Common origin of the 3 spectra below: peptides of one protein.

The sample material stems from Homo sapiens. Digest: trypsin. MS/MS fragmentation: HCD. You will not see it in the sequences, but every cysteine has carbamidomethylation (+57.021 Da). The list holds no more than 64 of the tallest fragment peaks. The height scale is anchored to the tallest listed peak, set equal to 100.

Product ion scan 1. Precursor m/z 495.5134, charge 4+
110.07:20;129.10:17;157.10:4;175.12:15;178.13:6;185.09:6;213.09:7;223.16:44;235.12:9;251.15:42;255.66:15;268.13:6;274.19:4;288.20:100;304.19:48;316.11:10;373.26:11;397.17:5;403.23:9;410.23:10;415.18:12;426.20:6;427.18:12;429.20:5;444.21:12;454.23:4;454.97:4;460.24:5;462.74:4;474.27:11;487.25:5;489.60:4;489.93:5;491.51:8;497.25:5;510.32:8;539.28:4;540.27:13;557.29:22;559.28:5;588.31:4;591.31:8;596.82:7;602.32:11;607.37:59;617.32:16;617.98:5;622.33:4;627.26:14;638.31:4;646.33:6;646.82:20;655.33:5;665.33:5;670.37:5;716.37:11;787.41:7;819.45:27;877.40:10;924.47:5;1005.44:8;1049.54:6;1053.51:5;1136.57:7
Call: KAEDLIQKEHANQADIR [almost certain]
Fragment ions: 175.12 (y1), 288.20 (y2), 403.23 (y3), 474.27 (y4), 602.32 (y5), 716.37 (y6), 787.41 (y7), 924.47 (y8), 462.74 (y8++), 1053.51 (y9), 591.31 (y10++), 655.33 (y11++), 444.21 (b4), 557.29 (b5), 670.37 (b6), 596.82 (b10++), 646.33 (y11-H2O++), 646.82 (y11-NH3++), 426.20 (b4-H2O), 427.18 (b4-NH3), 539.28 (b5-H2O), 540.27 (b5-NH3), 588.31 (b10-NH3++), 316.11 (internal AED), 429.20 (internal AEDL), 110.07 (Imm-H)

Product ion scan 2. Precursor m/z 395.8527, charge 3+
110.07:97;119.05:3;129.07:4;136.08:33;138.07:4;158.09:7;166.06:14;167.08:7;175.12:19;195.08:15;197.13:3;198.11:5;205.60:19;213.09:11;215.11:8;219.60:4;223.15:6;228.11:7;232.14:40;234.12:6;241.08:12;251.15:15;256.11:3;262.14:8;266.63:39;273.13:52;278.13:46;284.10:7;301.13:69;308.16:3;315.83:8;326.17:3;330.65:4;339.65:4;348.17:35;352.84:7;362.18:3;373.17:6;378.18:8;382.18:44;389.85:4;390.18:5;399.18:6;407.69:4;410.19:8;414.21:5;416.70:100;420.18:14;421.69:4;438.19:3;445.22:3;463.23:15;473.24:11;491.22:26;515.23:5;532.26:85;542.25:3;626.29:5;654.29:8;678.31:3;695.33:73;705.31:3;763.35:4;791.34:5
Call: (pyro)-QEIHYHYGR [almost certain]
Fragment ions: 175.12 (y1), 232.14 (y2), 198.11 (y3++), 532.26 (y4), 266.63 (y4++), 695.33 (y5), 348.17 (y5++), 416.70 (y6++), 278.13 (y6+++), 473.24 (y7++), 315.83 (y7+++), 241.08 (b2), 491.22 (b4), 654.29 (b5), 791.34 (b6), 158.09 (y1-NH3), 215.11 (y2-NH3), 378.18 (y3-NH3), 515.23 (y4-NH3), 678.31 (y5-NH3), 339.65 (y5-NH3++), 213.09 (a2), 326.17 (a3), 463.23 (a4), 626.29 (a5), 763.35 (a6), 389.85 (prec-H2O+++), 223.15 (internal IH-CO), 251.15 (internal IH), 273.13 (internal HY-CO), 301.13 (internal HY), 414.21 (internal IHY), 438.19 (internal HYH), 110.07 (Imm-H), 136.08 (Imm-Y), 390.18 (prec-H2O+++ M+1)

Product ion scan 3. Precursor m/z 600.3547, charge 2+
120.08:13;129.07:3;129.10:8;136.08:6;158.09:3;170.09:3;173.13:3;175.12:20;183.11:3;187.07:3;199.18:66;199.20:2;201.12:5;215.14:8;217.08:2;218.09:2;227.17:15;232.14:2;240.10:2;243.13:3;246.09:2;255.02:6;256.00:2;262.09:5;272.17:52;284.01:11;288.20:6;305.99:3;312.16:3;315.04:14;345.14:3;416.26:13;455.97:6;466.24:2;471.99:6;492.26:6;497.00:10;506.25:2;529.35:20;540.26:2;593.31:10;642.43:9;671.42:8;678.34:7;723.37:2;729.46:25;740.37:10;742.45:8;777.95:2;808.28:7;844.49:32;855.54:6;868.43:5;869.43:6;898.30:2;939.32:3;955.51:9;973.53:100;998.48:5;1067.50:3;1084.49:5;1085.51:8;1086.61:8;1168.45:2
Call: LIEDSLIQLR [almost certain]
Fragment ions: 175.12 (y1), 288.20 (y2), 416.26 (y3), 529.35 (y4), 642.43 (y5), 729.46 (y6), 844.49 (y7), 973.53 (y8), 1086.61 (y9), 227.17 (b2), 158.09 (y1-NH3), 540.26 (b5-H2O), 199.18 (a2), 173.13 (internal SL-CO), 183.11 (internal SL-H2O), 201.12 (internal SL), 215.14 (internal IE-CO), 243.13 (internal IE)

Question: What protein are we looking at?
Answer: Protein IFIT1 homolog B (IFIT1B, Q5T764).

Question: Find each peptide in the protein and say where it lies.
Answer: LIEDSLIQLR (9-18), KAEDLIQKEHANQADIR (77-93), QEIHYHYGR (378-386).

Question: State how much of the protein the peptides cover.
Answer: Covered residues: 36/474 (8%).